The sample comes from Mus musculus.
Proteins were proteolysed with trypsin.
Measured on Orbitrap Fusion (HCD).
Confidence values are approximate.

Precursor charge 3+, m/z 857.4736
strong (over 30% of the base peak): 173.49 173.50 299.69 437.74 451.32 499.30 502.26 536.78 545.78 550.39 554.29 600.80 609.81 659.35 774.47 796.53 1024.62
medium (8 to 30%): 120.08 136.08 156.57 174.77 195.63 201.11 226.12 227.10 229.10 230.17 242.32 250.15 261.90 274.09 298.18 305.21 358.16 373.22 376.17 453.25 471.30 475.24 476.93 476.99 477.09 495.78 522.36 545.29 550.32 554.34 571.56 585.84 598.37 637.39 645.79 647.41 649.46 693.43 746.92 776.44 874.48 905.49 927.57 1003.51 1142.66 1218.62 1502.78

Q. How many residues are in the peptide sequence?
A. It has 18 residues.

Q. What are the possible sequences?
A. (tmtpro)-GHVFEESQVAGTPMFVVK(tmtpro)
Estimated confidence: 99%
Next best: -

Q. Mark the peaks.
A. 451.32: y1 | 550.39: y2 | 649.46: y3 | 796.53: y4 | 927.57: y5 | 1024.62: y6 | 499.30: b2 | 250.15: b2 2+ | 598.37: b3 | 299.69: b3 2+ | 373.22: b4 2+ | 874.48: b5 | 437.74: b5 2+ | 502.26: b6 2+ | 545.78: b7 2+ | 1218.62: b8 | 609.81: b8 2+ | 659.35: b9 2+ | 536.78: b7-H2O 2+ | 600.80: b8-H2O 2+ | 471.30: a2 | 201.11: int. PM-CO | 229.10: int. PM | 376.17: int. PMF | 475.24: int. PMFV | 120.08: imm(F) | 305.21: cleaved tag

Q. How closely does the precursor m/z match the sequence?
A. Theory gives m/z 857.4693; the error is then +5.1 ppm.

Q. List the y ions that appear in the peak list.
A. y1, y2, y3, y4, y5 and y6.

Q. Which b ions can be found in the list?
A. b2, b3, b4, b5, b6, b7, b8 and b9.